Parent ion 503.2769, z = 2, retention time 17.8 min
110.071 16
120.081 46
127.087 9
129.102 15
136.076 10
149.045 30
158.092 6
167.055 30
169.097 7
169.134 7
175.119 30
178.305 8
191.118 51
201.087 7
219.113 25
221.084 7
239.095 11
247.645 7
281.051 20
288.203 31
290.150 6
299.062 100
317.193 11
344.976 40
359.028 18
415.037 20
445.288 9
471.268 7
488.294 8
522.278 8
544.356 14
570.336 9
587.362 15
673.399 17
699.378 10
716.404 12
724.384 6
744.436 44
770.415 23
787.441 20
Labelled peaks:
ion	m/z
y1	175.119
y3	317.193
y4	488.294
y5	587.362
y6	716.404
y7	787.441
b2	219.113
b3	290.150
y1-NH3	158.092
y4-NH3	471.268
y5-NH3	570.336
y6-NH3	699.378
y7-NH3	770.415
a2	191.118
immonium F	120.081
Peptide call: AFAEVK[+43.0058]AAR
Estimated confidence: very likely, 90%
Chemical formula: C44H72N14O13
Calculated mass: 1004.5403 Da
Precursor mass error: -1.1 ppm
Intensity explained: 36%
Taxon: Scylla paramamosain
Order taken from the database: A1-F2

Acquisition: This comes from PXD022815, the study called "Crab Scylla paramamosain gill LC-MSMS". The sample comes from Scylla paramamosain. The protein sample was treated with trypsin for digestion. Spectra were acquired by HCD fragmentation; the instrument was Orbitrap Fusion Lumos.